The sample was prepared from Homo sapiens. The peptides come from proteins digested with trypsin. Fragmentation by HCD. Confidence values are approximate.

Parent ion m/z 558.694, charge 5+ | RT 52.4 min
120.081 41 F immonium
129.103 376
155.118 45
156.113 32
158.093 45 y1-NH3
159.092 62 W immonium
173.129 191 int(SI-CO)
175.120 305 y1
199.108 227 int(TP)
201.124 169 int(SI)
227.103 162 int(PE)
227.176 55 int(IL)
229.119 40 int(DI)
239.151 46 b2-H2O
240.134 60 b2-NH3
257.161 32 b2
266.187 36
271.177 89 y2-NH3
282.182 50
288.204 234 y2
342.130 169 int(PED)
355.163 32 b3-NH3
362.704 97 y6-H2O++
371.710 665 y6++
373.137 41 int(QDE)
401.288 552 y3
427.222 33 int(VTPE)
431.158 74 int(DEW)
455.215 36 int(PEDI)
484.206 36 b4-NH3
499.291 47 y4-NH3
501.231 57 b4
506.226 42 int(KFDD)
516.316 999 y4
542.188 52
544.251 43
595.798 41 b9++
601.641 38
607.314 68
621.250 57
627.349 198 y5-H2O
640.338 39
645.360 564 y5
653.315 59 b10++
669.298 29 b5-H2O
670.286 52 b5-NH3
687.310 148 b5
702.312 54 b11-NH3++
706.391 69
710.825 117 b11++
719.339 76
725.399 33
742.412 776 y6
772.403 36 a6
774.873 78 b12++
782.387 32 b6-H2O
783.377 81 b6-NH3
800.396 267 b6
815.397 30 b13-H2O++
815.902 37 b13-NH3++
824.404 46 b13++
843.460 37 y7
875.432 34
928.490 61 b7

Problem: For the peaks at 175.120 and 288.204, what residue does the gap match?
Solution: The gap comes to 113.084. The residue that fits is leucine or isoleucine (L/I), residue mass 113.084.

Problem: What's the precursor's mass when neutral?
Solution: 2788.434 Da, from (m/z − 1.00728) × 5.

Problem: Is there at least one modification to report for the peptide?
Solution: None.

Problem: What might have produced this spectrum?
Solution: KQDEWIKFDDDKVSIVTPEDILR, 99%